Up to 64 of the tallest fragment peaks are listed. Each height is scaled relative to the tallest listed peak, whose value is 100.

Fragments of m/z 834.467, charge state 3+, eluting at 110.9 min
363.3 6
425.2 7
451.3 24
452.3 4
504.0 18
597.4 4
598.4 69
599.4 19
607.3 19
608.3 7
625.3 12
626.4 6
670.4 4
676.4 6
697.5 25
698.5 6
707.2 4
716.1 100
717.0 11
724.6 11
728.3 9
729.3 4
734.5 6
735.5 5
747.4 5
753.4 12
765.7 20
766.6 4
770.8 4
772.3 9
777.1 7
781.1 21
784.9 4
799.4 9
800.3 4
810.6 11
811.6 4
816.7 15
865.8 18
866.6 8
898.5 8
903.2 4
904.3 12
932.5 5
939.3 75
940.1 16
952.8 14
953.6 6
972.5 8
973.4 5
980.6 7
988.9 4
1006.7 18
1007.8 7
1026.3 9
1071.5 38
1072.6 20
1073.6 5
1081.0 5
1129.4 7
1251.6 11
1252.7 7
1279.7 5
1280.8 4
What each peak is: y1 +K(+304.21) 451.3 | y2 +F 598.4 | y3 +V 697.5 | y4 +L 810.6 | y6 +PV 1006.7 | y6 2+ 504.0 | y10 2+ 716.1 | y11 2+ +V 765.7 | y13 2+ +AE 865.8 | y14 2+ +F 939.3 | y18 2+ 1129.4 | b6 625.3 | b7 +F 772.3 | b9 +AE 972.5 | b10 +V 1071.5 | b17 2+ 903.2 | b18 2+ +V 952.8 | b19 2+ +F 1026.3 | b6-H2O 607.3 | y1 isotope 452.3 | y2 isotope 599.4 | b6-H2O isotope 608.3 | b6 isotope 626.4 | y3 isotope 698.5 | y4 isotope 811.6 | b9 isotope 973.4 | y6 isotope 1007.8 | b10 isotope 1072.6
Candidate: (+42.01)-MAPPSVFAEVPQAQPVLVFK(+304.21), almost certain
Calculated monoisotopic mass: 2500.3724 Da; Bond coverage: 10 of 19; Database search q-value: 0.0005; From protein: Aspartate aminotransferase, cytoplasmic (GOT1, P17174); Protein positions: 1-20; Taxon: Homo sapiens; Neutral mass: 2500.379 Da; Stretches of unproven order: M1-A2, P3-V6, A8-E9, P11-Q14, P15-V16

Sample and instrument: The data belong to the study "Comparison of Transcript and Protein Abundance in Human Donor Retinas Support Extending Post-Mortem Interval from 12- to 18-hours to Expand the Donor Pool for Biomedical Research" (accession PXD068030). The specimen is from Homo sapiens. The sample: material: retina (macular punch inferior to fovea); mixed in multiplex: post-mortem interval 12 h and 18 h, 7 donors; fraction: high pH fraction 29% acetonitrile. The digest was prepared with trypsin. Fragmentation: CID; instrument: Orbitrap Eclipse. The fragment scans are low resolution (about ±0.5 m/z).